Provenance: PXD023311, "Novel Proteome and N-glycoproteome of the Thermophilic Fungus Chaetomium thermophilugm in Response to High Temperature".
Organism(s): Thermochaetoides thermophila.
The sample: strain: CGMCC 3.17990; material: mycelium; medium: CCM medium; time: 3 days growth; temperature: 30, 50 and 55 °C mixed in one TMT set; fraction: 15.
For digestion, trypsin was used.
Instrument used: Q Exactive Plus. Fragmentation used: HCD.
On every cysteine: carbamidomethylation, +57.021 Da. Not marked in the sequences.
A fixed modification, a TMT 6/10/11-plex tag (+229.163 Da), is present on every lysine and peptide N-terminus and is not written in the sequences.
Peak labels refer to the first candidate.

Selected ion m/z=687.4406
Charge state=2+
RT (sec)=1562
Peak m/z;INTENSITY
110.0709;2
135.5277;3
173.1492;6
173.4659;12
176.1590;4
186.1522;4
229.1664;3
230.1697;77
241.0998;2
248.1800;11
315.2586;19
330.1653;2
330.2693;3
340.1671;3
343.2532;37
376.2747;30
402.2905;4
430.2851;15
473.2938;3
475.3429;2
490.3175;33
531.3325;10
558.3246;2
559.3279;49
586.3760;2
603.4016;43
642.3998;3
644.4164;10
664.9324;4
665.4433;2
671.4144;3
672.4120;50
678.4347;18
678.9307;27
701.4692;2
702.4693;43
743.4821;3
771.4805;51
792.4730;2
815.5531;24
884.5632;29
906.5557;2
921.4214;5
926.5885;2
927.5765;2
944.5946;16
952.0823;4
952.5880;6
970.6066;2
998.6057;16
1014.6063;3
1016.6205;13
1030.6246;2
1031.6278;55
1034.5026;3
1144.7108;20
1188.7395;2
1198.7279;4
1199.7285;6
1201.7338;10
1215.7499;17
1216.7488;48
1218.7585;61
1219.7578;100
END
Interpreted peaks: 376.27 y(1) +K; 490.32 y(2) +N; 603.40 y(3) +L; 702.47 y(4) +V; 815.55 y(5) +I; 944.59 y(6) +E; 1031.63 y(7) +S; 343.25 b(1) +L; 430.29 b(2) +S; 559.33 b(3) +E; 672.41 b(4) +I; 771.48 b(5) +V; 884.56 b(6) +L; 998.61 b(7) +N; 473.29 y(2)-NH3; 586.38 y(3)-NH3; 926.59 y(6)-H2O; 927.58 y(6)-NH3; 1014.61 y(7)-NH3; 315.26 a(1); 402.29 a(2); 531.33 a(3); 644.42 a(4); 743.48 a(5); 970.61 a(7); 678.43 p-H2O 2+; 678.93 p-NH3 2+; 330.17 int. SEI; 230.17 whole tag
Top candidate: LSEIVLNK
Match confidence: firm
Modifications: only the fixed ones
Calculated mass: 1372.8695 Da
Precursor mass error: -2.1 ppm
Intensity explained: 64%
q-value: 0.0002
Protein match: Transketolase (CTHT_0066780, G0SGL7)
Position in protein: 361-368
Taxon: Chaetomium thermophilum